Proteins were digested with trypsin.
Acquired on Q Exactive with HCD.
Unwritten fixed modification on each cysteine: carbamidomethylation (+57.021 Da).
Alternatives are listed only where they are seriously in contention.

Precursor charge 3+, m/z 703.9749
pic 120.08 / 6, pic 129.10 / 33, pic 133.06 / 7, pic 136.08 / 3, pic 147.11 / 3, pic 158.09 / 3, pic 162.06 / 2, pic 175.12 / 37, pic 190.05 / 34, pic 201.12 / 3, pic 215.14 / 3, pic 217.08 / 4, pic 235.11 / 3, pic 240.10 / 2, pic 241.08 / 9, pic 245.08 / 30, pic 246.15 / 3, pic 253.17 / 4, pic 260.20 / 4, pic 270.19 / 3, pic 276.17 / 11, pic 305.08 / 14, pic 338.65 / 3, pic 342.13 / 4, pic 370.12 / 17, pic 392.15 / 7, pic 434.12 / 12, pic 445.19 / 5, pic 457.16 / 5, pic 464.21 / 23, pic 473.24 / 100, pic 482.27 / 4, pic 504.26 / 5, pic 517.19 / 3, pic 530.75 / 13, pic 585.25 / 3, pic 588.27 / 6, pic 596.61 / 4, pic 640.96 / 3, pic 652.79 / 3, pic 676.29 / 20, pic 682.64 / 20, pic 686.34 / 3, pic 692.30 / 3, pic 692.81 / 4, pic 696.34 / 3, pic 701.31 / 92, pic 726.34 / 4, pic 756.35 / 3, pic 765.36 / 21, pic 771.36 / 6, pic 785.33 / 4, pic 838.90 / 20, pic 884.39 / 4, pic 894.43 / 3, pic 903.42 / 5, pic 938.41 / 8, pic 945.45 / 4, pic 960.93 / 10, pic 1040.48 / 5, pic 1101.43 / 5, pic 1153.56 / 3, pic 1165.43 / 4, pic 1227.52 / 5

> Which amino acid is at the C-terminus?
Arginine, symbol R.

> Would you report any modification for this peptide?
Yes. What should be reported: acetylation on the N-terminus and oxidation on M1.

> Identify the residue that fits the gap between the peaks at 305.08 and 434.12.
Observed 129.04, residue mass 129.04, matched to glutamate (E).

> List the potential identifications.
{"[+42.0106]-M[+15.9949]DEFKPEDDLRPDSSDR": "99%"}

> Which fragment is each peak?
y1 at 175.12; y4 at 464.21; y6 at 676.29; y6++ at 338.65; y8++ at 473.24; y9++ at 530.75; y10++ at 588.27; y11++ at 652.79; y12++ at 701.31; y13++ at 765.36; y14++ at 838.90; y15++ at 903.42; y16++ at 960.93; y16+++ at 640.96; b1 at 190.05; b2 at 305.08; b3 at 434.12; b9 at 1165.43; y1-NH3 at 158.09; y12-H2O++ at 692.30; y13-H2O++ at 756.35; b2-CH4SO at 241.08; b3-CH4SO at 370.12; b8-NH3++ at 517.19; b9-CH4SO at 1101.43; a1 at 162.06; p-CH4SO+++ at 682.64; int. DE-CO at 217.08; int. DE at 245.08; int. LR at 270.19; int. FK at 276.17; int. PED at 342.13; int. DEF at 392.15; int. PEDD at 457.16; int. DLRP at 482.27; int. PEDDLR at 726.34; Imm-F at 120.08; y12-H2O++ iso1 at 692.81